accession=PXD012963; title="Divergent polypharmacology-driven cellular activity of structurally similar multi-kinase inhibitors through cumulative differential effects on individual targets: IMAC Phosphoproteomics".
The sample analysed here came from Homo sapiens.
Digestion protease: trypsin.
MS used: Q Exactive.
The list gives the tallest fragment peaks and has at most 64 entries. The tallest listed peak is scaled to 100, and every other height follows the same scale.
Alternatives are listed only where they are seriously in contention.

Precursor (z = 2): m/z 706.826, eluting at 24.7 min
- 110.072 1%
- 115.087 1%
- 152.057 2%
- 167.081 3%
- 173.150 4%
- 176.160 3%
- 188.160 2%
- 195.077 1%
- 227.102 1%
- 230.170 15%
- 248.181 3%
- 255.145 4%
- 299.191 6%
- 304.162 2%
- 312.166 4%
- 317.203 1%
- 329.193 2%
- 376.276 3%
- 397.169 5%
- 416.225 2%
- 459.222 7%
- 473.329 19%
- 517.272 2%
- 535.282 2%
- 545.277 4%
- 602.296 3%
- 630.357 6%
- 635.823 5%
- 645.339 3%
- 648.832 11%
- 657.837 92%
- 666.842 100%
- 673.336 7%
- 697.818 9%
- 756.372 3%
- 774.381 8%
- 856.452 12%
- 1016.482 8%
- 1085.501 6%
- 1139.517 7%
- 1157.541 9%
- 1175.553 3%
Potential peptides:
#1 [TMT6plex]-S[Phospho]C[Carbamidomethyl]PELTSGPR (near certain)
PTMs: a TMT 6/10/11-plex tag on the N-terminus, phosphorylation on S1 and carbamidomethylation on C2
Elemental formula: C52[13C]4H95N15[15N]O22PS
Calculated mass: 1411.6370 Da
Matched intensity: 43%
From protein: Chromatin assembly factor 1 subunit A (CHAF1A, Q13111)
Protein positions: 206-215
Species: Homo sapiens
Annotated peaks:
657.837 → precursor-H3PO4++
230.170 → whole tag
856.452 → y8
697.818 → precursor-H2O++
1016.482 → y9
459.222 → b2-H3PO4
630.357 → y6
397.169 → b1
255.145 → y2-NH3
312.166 → y3-NH3
517.272 → y5
416.225 → y4
329.193 → y3